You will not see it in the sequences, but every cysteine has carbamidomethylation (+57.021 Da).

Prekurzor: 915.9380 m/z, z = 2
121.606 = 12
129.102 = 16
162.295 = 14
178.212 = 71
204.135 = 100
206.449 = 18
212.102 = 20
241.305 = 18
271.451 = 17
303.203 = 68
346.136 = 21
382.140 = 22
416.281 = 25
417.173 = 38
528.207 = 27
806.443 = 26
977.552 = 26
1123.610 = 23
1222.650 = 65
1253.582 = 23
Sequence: SGSNAQYM[Oxidation]AVDQFLVGK (prob. 90%)
Modified residues: oxidation on M8
Elemental formula: C79H123N21O27S
Calculated mass: 1829.8618 Da
Mass error: -0.2 ppm
Matched intensity: 55%
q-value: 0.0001
Residues whose order the peaks leave open: S1-N4, Q6-V10, D11-L14, G16-K17
Identified fragments: y2 = 204.135, y3 = 303.203, y11-CH4SO = 1222.650, b5 = 417.173, b6-NH3 = 528.207, y7 = 806.443, b4 = 346.136, y1-H2O = 129.102

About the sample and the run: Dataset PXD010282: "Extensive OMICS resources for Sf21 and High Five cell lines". Organisms in this study: Spodoptera frugiperda and Trichoplusia ni. The sample: strain: High Five; material: cells; extract: tryptic peptides, high pH reversed-phase prefractionated; method: MaxQuant Andromeda peak list, HCD FTMS. Protease for the digest: trypsin. Processing: isotope clusters collapsed and converted to charge 1; other peaks left as measured.